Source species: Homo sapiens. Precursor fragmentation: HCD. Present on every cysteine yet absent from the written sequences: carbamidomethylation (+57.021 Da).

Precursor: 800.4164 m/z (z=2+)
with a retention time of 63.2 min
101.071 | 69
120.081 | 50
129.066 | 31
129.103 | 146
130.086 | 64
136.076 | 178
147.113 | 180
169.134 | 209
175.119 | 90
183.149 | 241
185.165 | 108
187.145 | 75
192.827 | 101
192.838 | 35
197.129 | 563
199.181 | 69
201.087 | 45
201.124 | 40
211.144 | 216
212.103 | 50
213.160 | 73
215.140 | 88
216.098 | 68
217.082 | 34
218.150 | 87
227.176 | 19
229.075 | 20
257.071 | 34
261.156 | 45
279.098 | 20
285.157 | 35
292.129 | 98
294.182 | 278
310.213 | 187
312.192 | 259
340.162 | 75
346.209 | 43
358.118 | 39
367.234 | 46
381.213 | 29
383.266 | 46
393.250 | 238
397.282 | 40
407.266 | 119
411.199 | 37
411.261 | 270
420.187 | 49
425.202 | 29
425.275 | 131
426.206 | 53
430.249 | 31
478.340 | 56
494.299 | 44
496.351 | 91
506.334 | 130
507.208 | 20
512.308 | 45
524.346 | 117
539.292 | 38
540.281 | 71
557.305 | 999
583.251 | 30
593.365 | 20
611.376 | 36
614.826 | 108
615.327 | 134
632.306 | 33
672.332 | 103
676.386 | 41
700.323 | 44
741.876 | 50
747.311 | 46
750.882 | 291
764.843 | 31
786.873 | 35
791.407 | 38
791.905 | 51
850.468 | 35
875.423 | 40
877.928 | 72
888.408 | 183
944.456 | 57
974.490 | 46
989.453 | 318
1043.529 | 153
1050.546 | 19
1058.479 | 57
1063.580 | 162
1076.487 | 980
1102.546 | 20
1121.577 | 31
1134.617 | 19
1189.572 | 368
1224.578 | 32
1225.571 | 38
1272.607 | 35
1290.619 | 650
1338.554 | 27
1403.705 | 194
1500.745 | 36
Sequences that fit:
1. VPITISTSEDPNQAK	near certain, 99%
Modified residues: none
Formula: C68H114N18O26
Bond coverage: 12 of 14
From protein: Puromycin-sensitive aminopeptidase (NPEPPS, P55786)
Position in protein: 542-556
Protein's organism: Homo sapiens
Fragment ions:
101.071	imm Q
129.103	y1-H2O
130.086	y1-NH3
147.113	y1
169.134	a2
183.149	int(PI-CO)
187.145	int(IT-CO)
197.129	b2
201.124	y2-NH3
211.144	int(PI)
212.103	int(PN)
215.140	int(IT)
217.082	int(SE)
218.150	y2
294.182	int(PIT-H2O)
310.213	b3
312.192	int(PIT)
340.162	int(PNQ)
346.209	y3
383.266	a4
393.250	b4-H2O
411.199	int(PNQA)
411.261	b4
425.275	int(PITI)
496.351	a5
506.334	b5-H2O
512.308	int(PITIS)
524.346	b5
540.281	y5-NH3
557.305	y5
593.365	b6-H2O
611.376	b6
672.332	y6
741.876	y14-H2O(2+)
750.882	y14(2+)
791.407	parent-H2O(2+)
791.905	parent-NH3(2+)
888.408	y8
989.453	y9
1043.529	b10
1058.479	y10-H2O
1076.487	y10
1189.572	y11
1272.607	y12-H2O
1290.619	y12
1403.705	y13
1500.745	y14